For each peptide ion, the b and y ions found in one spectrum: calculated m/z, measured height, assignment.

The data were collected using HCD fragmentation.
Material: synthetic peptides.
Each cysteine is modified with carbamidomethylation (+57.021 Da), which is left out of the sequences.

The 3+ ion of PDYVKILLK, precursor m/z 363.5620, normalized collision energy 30
147.113 63 y1
187.144 1 y3^2
213.087 58 b2
243.686 9 y4^2
260.197 49 y2
302.160 3 b5^2
307.734 5 y5^2
357.268 5 y6^2
358.703 24 b6^2
373.281 60 y3
376.150 100 b3
415.245 10 b7^2
438.799 16 y7^2
471.787 1 b8^2
475.219 26 b4
486.365 38 y4
496.313 32 y8^2
603.314 8 b5
614.460 17 y5
713.528 12 y6
716.398 8 b6
829.482 4 b7

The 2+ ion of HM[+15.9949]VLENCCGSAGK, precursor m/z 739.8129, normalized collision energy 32
147.113 15 y1
204.134 38 y2
275.171 22 y3
285.102 75 b2
362.203 12 y4
384.170 23 b3
419.225 22 y5
450.689 5 b7^2
497.254 18 b4
579.255 25 y6
626.297 12 b5
739.286 24 y7
853.329 38 y8
982.372 43 y9
1060.401 4 b8
1095.456 71 y10
1117.422 4 b9
1194.524 100 y11
1204.454 4 b10
1275.491 5 b11
1332.513 3 b12
1341.560 23 y12

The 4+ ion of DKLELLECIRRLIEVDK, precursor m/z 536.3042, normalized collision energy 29
147.113 8 y1
244.129 11 b2
262.140 1 y2
357.213 6 b3
361.208 1 y3
434.583 3 y10^3
476.266 1 b11^3
477.598 1 y11^3
486.256 2 b4
515.292 4 y12^3
552.987 13 y13^3
594.670 1 b14^3
596.001 41 y14^3
599.340 1 b5
627.692 4 b15^3
633.696 100 y15^3
651.372 1 y10^2
666.035 17 b16^3
712.424 1 b6
715.893 1 y11^2
770.437 1 b12^2
772.435 2 y12^2
828.977 5 y13^2
893.498 2 y14^2

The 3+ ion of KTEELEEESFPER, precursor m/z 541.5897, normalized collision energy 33
175.119 21 y1
201.111 17 y3^2
230.150 2 b2
274.645 5 y4^2
304.162 6 y2
359.193 3 b3
365.685 1 b6^2
401.214 100 y3
488.235 12 b4
538.243 1 b9^2
548.283 28 y4
601.319 22 b5
635.315 55 y5
730.362 20 b6
764.357 18 y6
859.404 16 b7
893.400 10 y7
988.447 7 b8
1022.443 1 y8
1075.479 6 b9

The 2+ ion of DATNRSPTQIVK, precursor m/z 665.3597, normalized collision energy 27
147.113 53 y1
187.071 6 b2
246.181 66 y2
288.119 3 b3
359.265 17 y3
371.678 1 b7^2
422.201 3 b8^2
464.782 2 y8^2
486.231 71 b9^2
487.324 4 y4
521.804 2 y9^2
542.773 70 b10^2
558.263 9 b5
572.328 7 y10^2
592.307 15 b11^2
607.846 100 y11^2
645.295 12 b6
685.424 8 y6
772.456 8 y7
843.396 10 b8
971.454 49 b9
1042.600 1 y9
1084.538 60 b10
1183.607 44 b11

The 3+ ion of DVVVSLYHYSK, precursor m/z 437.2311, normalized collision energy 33
147.113 28 y1
199.108 3 y3^2
215.103 68 b2
234.145 13 y2
267.637 2 y4^2
314.171 8 b3
349.169 8 y5^2
397.208 34 y3
405.711 10 y6^2
449.227 33 y7^2
498.761 14 y8^2
500.271 2 b5
534.267 43 y4
548.295 3 y9^2
613.356 1 b6
697.330 47 y5
776.419 2 b7
810.414 22 y6
897.446 100 y7
996.515 14 y8

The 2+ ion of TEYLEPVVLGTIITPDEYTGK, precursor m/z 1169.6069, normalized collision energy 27
147.113 7 y1
204.134 6 y2
231.098 6 b2
305.182 12 y3
394.161 26 b3
507.245 26 b4
597.288 11 y5
636.288 34 b5
803.440 11 y15^2
809.368 100 y7
910.415 81 y8
931.477 21 b8
1023.499 61 y9
1044.561 26 b9
1136.583 21 y10
1202.630 8 b11
1237.631 24 y11
1294.652 89 y12
1407.737 41 y13
1605.873 41 y15

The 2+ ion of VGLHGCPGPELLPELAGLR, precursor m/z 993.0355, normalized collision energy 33
175.119 23 y1
407.240 12 b4
464.262 10 b5
529.346 8 y5
624.292 58 b6
755.441 39 y7
858.448 60 y16^2
868.525 9 y8
1207.704 12 y11
1230.630 11 b12
1264.726 9 y12
1361.779 100 y13

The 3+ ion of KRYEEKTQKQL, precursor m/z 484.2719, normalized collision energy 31
132.102 42 y1
260.160 14 y2
388.255 21 y3
417.727 24 b6^2
468.251 42 b7^2
532.280 38 b8^2
577.309 57 b4
596.328 100 b9^2
617.362 19 y5
660.357 45 b10^2
706.352 44 b5
834.447 27 b6
1063.553 13 b8